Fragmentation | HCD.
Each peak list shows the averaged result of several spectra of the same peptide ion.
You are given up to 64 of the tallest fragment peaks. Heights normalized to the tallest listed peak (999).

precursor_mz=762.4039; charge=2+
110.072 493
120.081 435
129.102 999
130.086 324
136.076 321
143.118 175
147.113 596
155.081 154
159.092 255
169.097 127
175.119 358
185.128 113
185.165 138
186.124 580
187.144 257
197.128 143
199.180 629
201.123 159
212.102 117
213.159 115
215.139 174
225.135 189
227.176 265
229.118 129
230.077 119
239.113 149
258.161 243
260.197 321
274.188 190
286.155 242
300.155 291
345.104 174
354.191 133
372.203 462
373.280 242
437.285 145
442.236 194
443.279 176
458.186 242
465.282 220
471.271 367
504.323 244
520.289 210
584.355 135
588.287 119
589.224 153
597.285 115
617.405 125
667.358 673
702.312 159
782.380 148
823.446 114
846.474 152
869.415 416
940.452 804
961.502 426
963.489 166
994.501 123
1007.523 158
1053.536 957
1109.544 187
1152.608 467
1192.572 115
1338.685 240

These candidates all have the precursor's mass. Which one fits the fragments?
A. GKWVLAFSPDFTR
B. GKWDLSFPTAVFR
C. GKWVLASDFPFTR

Answer: C
Matching b and y ions: 10 for A, 5 for B and 13 for C.

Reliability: 0.99
Peak assignments:
imm. F 120.081
imm. W 159.092
b2-NH3 169.097
y1 175.119
b2 186.124
y2-H2O 258.161
b3-H2O 354.191
b3 372.203
a4 443.279
b4 471.271
y4 520.289
b5 584.355
y5 667.358
y6 782.380
y7 869.415
y8 940.452
y9 1053.536
y10 1152.608
y11 1338.685